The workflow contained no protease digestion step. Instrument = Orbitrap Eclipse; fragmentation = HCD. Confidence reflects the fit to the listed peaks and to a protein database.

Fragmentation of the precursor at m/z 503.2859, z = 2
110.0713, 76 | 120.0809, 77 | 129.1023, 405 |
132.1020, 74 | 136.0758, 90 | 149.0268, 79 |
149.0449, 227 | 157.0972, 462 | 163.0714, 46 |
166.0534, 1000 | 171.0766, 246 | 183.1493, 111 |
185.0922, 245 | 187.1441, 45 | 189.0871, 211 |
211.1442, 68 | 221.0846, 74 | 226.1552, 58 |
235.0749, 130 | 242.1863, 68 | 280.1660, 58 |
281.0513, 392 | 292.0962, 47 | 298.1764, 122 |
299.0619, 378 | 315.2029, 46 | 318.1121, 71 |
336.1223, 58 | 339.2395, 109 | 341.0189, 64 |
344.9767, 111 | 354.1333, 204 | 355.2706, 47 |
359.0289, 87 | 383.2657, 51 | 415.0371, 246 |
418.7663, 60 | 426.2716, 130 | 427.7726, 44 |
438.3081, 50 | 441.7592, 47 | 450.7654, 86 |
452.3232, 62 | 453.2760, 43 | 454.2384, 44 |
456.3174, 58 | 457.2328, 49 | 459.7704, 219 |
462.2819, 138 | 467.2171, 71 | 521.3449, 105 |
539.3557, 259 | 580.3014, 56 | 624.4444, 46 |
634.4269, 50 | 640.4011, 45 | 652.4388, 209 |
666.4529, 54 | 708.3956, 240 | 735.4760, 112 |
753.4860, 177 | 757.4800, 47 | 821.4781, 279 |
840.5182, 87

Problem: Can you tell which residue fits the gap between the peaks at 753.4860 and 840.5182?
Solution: The gap is 87.0322, which matches serine (S), residue mass 87.0320.

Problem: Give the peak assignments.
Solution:
- a2, 157.0972
- y1, 166.0534
- internal PL-CO, 183.1493
- b2, 185.0922
- y2-CH4SO, 189.0871
- internal PL, 211.1442
- y2-H2O, 235.0749
- internal LK, 242.1863
- b3-H2O, 280.1660
- b3, 298.1764
- y3-H2O, 336.1223
- internal PLK, 339.2395
- y3, 354.1333
- internal LKL, 355.2706
- b4, 426.2716
- y8-CH4SO(2+), 427.7726
- y8-H2O(2+), 450.7654
- internal PLKL, 452.3232
- internal KLLT, 456.3174
- y8(2+), 459.7704
- y4, 467.2171
- b5-H2O, 521.3449
- b5, 539.3557
- y5, 580.3014
- a6, 624.4444
- b6-H2O, 634.4269
- b6, 652.4388
- internal PLKLLT, 666.4529
- y6, 708.3956
- b7-H2O, 735.4760
- b7, 753.4860
- y7-CH4SO, 757.4800
- y7, 821.4781
- b8, 840.5182

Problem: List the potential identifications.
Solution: SPLKLLTSM(ox) - secure, 99%